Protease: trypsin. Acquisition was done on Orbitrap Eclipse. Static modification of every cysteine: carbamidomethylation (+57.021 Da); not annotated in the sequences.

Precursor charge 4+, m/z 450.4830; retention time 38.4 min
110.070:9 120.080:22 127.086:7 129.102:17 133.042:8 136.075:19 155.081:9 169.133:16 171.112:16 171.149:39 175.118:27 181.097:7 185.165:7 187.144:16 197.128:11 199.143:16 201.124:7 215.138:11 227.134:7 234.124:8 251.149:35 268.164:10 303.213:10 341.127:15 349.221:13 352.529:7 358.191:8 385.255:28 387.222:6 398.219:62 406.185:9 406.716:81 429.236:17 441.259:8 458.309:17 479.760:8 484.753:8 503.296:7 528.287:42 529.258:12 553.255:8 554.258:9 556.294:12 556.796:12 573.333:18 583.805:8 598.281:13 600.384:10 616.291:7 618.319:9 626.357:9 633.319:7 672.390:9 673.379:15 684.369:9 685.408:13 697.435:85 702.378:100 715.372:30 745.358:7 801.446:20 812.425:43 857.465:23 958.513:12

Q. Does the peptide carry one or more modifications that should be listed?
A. No, none to report.

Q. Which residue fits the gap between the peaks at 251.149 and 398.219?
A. Spacing 147.070 -> phenylalanine (F), residue mass 147.068.

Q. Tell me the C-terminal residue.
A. That is arginine (R).

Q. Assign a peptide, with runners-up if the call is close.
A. LHFMSQPTCPSKPLR [99%]

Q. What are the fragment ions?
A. 110.070 Imm-H; 120.080 Imm-F; 133.042 Imm-C(cam); 175.118 y1; 251.149 b2; 349.221 y6++; 352.529 y9+++; 385.255 y3; 398.219 b3; 429.236 y7++; 479.760 y8++; 528.287 y9++; 529.258 b4; 583.805 y10-NH3++; 598.281 b5-H2O; 600.384 y5; 616.291 b5; 697.435 y6; 857.465 y7; 958.513 y8
Further peaks fit a co-eluting peptide: VGPVALPPDAEKR, charge 3, m/z 450.26; its peaks: 303.213 y2; 503.296 y4; 618.319 y5; 715.372 y6; 812.425 y7